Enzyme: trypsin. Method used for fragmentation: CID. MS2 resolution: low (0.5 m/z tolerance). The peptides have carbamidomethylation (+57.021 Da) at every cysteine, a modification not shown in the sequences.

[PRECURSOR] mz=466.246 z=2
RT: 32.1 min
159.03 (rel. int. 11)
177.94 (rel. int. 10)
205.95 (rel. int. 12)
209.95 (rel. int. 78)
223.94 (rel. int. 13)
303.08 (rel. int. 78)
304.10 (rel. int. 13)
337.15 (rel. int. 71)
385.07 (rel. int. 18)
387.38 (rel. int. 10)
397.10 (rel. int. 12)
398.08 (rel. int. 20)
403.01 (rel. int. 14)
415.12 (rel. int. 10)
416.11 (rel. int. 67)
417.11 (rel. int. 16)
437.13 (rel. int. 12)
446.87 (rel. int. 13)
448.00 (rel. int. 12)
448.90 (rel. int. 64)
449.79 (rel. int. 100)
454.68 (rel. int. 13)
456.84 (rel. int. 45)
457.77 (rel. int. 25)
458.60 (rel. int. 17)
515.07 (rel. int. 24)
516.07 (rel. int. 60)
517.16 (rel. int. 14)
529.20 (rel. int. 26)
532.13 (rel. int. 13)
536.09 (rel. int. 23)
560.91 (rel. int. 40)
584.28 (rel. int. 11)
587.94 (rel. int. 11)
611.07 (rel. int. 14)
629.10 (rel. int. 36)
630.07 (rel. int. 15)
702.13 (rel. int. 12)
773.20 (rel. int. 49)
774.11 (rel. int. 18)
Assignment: SADELLGAR
Confidence in the match: confident
Modifications: none; Monoisotopic mass: 930.4771 Da; Matched intensity: 44%; Cleavages seen: 4 of 8; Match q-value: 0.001; Residues whose order the peaks leave open: S1-A2, D3-E4, G7-R9
Assignments: 159.03 = b2 | 303.08 = y3 | 385.07 = b4-H2O | 387.38 = y7++ | 403.01 = b4 | 416.11 = y4 | 417.11 = y4 M+1 | 456.84 = p-H2O++ | 516.07 = b5 | 517.16 = b5 M+1 | 529.20 = y5 | 611.07 = b6-H2O | 629.10 = b6 | 630.07 = b6 M+1 | 773.20 = y7 | 774.11 = y7 M+1